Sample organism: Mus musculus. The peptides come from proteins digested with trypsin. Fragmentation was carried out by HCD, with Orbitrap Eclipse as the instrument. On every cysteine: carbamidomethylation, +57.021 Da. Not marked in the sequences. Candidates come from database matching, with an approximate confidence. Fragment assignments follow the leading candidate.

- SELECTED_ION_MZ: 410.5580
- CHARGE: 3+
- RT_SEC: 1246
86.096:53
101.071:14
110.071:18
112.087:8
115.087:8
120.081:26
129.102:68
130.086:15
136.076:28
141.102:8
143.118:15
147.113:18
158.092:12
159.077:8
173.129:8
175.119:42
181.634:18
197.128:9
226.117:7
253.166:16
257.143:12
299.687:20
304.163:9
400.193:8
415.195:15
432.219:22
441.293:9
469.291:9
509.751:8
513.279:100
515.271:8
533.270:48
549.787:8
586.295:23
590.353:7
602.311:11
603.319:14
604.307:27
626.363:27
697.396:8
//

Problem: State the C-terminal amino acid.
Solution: Arginine (R).

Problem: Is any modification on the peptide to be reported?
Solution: No, none.

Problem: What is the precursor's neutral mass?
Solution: 1228.652 Da, calculated as (m/z − 1.00728) × 3.

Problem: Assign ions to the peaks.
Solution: b4 = 513.279, imm. L/I = 86.096, y4 = 533.270, y1 = 175.119, b5 = 626.363, y5 = 604.307, y5-H2O = 586.295, y3 = 432.219, b2-NH3 = 253.166, y3-NH3 = 415.195, imm. Q = 101.071, b4^2 = 257.143, y1-NH3 = 158.092, y2 = 304.163, b6 = 697.396, y9-H2O^2 = 549.787, imm. R-NH3 = 112.087, RQD internal = 400.193

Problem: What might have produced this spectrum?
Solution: LRQDLATQER, probability 0.99

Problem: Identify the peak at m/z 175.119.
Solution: At m/z 175.119 the ion is y1, which denotes the last residue (R), charge 1+.

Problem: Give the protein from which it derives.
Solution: Ras association domain-containing protein 7 (Rassf7, Q9DD19), residues 246 to 255.

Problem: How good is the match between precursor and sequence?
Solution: The m/z should be 410.5581 in theory, so the error is -0.2 ppm.

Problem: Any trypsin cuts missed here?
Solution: 1 (after R2).